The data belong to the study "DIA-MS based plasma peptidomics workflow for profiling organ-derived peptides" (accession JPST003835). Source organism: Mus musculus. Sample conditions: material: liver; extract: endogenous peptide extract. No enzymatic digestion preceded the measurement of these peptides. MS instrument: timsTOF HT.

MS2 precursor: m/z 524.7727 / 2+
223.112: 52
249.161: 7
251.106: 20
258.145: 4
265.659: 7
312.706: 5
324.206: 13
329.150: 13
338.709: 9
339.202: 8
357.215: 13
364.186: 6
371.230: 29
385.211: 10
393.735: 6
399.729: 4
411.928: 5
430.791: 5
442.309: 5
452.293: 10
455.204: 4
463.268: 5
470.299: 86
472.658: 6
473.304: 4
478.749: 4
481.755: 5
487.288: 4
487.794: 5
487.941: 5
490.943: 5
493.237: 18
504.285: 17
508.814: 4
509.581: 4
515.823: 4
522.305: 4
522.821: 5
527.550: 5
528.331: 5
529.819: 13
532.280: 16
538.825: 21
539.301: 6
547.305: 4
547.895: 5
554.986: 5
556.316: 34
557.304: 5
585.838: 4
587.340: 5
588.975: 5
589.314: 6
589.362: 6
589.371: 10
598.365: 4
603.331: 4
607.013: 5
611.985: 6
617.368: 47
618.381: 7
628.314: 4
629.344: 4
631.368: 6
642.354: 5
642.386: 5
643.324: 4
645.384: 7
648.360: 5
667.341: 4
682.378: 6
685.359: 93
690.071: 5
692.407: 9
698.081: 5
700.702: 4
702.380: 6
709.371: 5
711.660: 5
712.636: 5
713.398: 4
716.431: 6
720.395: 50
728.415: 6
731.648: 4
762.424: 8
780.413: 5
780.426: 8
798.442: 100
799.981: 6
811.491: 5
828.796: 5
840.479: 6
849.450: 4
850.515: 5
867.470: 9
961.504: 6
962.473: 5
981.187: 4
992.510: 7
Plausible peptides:
- SYLEKVFY (almost certain)
Modifications: none
Molecular formula: C52H73N9O14
Calculated monoisotopic mass: 1047.5277 Da
Protein match: L-gulonolactone oxidase (Gulo, P58710)
Residues: 433-440
Neutral mass: 1047.531 Da
Order not shown by the fragments: K5-V6
Peak assignments:
223.112: a2
251.106: b2
329.150: y2
339.202: EKV-H2O internal
357.215: EKV internal
364.186: b3
371.230: LEK internal
399.729: y6 2+
470.299: LEKV internal
493.237: b4
504.285: EKVF internal
556.316: y4
667.341: y5-H2O
685.359: y5
702.380: b6-H2O
720.395: b6
780.426: y6-H2O
798.442: y6
849.450: b7-H2O
867.470: b7
961.504: y7